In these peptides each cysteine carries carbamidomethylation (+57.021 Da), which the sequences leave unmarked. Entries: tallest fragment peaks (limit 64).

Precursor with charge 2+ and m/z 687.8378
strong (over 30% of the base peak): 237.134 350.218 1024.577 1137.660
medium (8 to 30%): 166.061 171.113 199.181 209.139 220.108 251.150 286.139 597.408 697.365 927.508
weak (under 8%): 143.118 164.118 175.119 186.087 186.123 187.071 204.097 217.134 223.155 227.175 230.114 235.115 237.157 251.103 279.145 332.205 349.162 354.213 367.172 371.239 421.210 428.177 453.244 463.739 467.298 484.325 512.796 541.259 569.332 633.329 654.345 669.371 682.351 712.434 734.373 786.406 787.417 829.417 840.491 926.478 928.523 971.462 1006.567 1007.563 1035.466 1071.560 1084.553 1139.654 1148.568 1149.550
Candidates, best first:
1. VADYPFTTLHPN (highly likely, 90%)
Formula: C64H91N15O19 | Precursor mass error: -0.4 ppm | Share of listed intensity explained: 11% | Bonds covered: 7 of 11 | From protein: GTPase Obg (obg, Q1LIQ0) | Neutral mass: 1373.661 Da | Specificity: one end was not made by the enzyme | Residues whose order the peaks leave open: V1-A2, T7-L9, P11-N12
Labelled peaks: 143.118 (a_2), 171.113 (b_2), 230.114 (y_2), 286.139 (b_3), 349.162 (y_3-H2O), 367.172 (y_3), 463.739 (y_8(2+)), 682.351 (y_6), 829.417 (y_7), 926.478 (y_8)

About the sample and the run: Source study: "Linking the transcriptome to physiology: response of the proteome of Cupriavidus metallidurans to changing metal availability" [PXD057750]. Origin (species): Cupriavidus metallidurans CH34. Sample details: medium: Tris-buffered mineral salt medium with sodium gluconate. The digest was prepared with trypsin. The fragmentation method was HCD, and the measurements were made on Orbitrap Exploris 480.